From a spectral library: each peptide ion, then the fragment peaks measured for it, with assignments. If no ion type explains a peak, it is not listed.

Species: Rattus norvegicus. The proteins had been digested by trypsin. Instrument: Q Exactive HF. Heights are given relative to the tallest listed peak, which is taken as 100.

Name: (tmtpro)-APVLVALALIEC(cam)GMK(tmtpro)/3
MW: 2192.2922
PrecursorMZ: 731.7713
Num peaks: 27
157.133 1 internal AL-CO
185.128 2 internal AL
199.180 2 internal LI-CO
227.175 1 internal LI
243.134 1 internal IE
256.166 2 internal ALA
284.197 1 internal LVA
298.212 1 internal LAL
305.214 3 tag ion
348.256 7 a1
376.251 4 b1
451.320 24 y1
572.372 9 b3
582.360 7 y2
639.382 19 y3
685.457 46 b4
784.525 65 b5
799.412 19 y4
855.562 100 b6
910.441 5 y5-H2O
928.454 21 y5
968.646 36 b7
1039.683 26 b8
1041.538 10 y6
1152.767 4 b9
1154.624 4 y7
1225.662 2 y8
ID confidence: 99%

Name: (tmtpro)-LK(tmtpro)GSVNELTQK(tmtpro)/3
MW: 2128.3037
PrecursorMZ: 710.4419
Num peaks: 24
305.214 37 tag ion
390.304 14 a1
418.299 32 b1
451.320 100 y1
562.352 7 y2-NH3
579.378 23 y2
604.389 33 b6²⁺
680.426 46 y3
775.975 11 b9²⁺
793.511 19 y4
850.601 12 b2
922.553 9 y5
994.655 17 b4
1036.597 15 y6
1065.727 13 a5
1093.724 17 b5
1279.721 10 y9
1308.814 19 a7
1336.809 65 b7
1421.902 9 a8
1449.893 34 b8
1532.930 9 b9-H2O
1678.997 9 b10
1712.023 12 y10
ID confidence: 99%

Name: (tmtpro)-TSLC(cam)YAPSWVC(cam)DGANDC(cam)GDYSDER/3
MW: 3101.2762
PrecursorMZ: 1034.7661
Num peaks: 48
136.076 32 imm. Y
157.097 3 internal PS-CO
159.092 31 imm. W
167.081 3 internal PS-H2O
175.119 9 y1
185.092 5 internal PS
276.065 2 internal C(cam)D
304.162 28 y2
333.086 5 internal C(cam)DG
353.161 10 internal PSW-H2O
371.172 10 internal PSW
406.262 5 b1
419.189 4 y3
470.240 3 internal PSWV
493.294 7 b2
506.221 7 y4
578.383 3 a3
588.367 3 b3-H2O
606.378 18 b3
669.284 21 y5
738.414 5 a4
745.297 3 internal PSWVC(cam)D
766.409 48 b4
784.311 4 y6
841.332 11 y7
901.477 11 a5
929.472 44 b5
972.515 10 a6
1000.509 100 b6
1001.364 25 y8
1116.391 12 y9
1166.583 12 b8-H2O
1184.594 14 b8
1213.407 4 y10-NH3
1230.433 19 y10
1301.471 6 y11
1341.471 3 y12-NH3
1342.678 3 a9
1352.664 8 b9-H2O
1358.492 27 y12
1370.674 3 b9
1456.494 2 y13-NH3
1473.519 13 y13
1615.534 2 y14-H2O
1616.526 6 y14-NH3
1633.550 25 y14
1732.618 8 y15
2102.783 4 y18
ID confidence: 99%

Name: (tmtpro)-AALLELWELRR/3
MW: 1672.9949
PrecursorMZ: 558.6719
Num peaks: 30
112.087 8 imm. R-NH3
159.092 16 imm. W
175.119 48 y1
222.656 9 y3²⁺
305.214 6 tag ion
348.257 6 a1
376.251 10 b1
427.277 7 y3-NH3
444.304 7 y3
447.288 27 b2
556.320 11 y4-NH3
560.372 48 b3
573.346 8 y4
673.457 23 b4
742.399 26 y5-NH3
759.425 6 y5
802.499 33 b5
855.483 20 y6-NH3
872.509 31 y6
915.584 9 b6
984.526 23 y7-NH3
1001.552 15 y7
1097.610 17 y8-NH3
1114.640 17 y8
1210.694 10 y9-NH3
1227.722 10 y9
1281.731 14 y10-NH3
1298.759 17 y10
1499.884 9 b10
1674.001 100 p
ID confidence: 99%